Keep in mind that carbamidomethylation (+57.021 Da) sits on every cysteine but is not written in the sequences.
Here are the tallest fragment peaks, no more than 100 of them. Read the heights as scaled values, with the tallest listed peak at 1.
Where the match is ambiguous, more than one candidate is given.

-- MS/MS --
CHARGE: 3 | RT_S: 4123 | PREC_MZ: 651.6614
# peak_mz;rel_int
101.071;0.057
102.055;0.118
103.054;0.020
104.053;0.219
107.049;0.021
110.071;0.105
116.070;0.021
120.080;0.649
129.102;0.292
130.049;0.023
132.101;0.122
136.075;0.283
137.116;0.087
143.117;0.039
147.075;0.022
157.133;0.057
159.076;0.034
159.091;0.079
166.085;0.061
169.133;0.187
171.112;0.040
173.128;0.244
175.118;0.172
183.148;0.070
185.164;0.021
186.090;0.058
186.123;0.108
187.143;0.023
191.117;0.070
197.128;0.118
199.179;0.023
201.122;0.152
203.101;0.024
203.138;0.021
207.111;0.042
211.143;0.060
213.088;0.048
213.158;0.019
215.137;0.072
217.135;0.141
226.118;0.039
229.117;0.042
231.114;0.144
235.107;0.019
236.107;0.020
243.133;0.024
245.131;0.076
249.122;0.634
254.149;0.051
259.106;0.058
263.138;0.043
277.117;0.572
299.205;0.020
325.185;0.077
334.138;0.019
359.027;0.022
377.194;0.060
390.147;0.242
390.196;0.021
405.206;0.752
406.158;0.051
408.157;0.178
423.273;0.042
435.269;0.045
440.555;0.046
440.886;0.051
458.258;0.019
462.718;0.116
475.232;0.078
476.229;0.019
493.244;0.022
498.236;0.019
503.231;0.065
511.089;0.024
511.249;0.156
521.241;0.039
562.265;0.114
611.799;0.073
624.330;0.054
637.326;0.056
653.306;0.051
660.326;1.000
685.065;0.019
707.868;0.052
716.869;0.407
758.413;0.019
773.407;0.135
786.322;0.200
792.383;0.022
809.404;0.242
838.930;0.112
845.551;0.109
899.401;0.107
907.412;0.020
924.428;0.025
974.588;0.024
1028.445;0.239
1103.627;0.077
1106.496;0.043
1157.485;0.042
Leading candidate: EFMILPVGAAN[Deamidated]FREAMR
Probability: 0.99
Alternative assignments: none in contention
Modified residues: deamidation on N11; Formula: C87H137N23O24S2; Calculated monoisotopic mass: 1951.9648 Da; Protein: Alpha-enolase (ENO1, P06733); Residues: 167-183; Neutral mass: 1951.962 Da
Fragment matches: y1 = 175.118; y3 = 377.194; y6 = 809.404; y6^2+ = 405.206; y7 = 924.428; y7^2+ = 462.718; y8^2+ = 498.236; y10^2+ = 562.265; y11^2+ = 611.799; y12^2+ = 660.326; y13^2+ = 716.869; y14^2+ = 773.407; y15^2+ = 838.930; b2 = 277.117; b3 = 408.157; b4 = 521.241; y6-NH3 = 792.383; y7-NH3 = 907.412; y10-NH3 = 1106.496; y13-H2O^2+ = 707.868; b2-H2O = 259.106; b3-H2O = 390.147; b4-H2O = 503.231; a1 = 102.055; a2 = 249.122; a4 = 493.244; internal PV-CO = 169.133; internal LP-CO = 183.148; internal PV = 197.128; internal LP = 211.143; internal MI-CO = 217.135; internal MI = 245.131; internal PVG = 254.149; internal PVGA = 325.185; internal AN[Deamidated]F = 334.138; internal PVGAAN[Deamidated] = 511.249; Imm-M = 104.053; Imm-F = 120.080

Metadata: Species of origin: Homo sapiens. The sample: material: cell lysate; method: SILAC, Q Exactive; silac pair: MCF-10A vs MCF-7. Method used for fragmentation: HCD.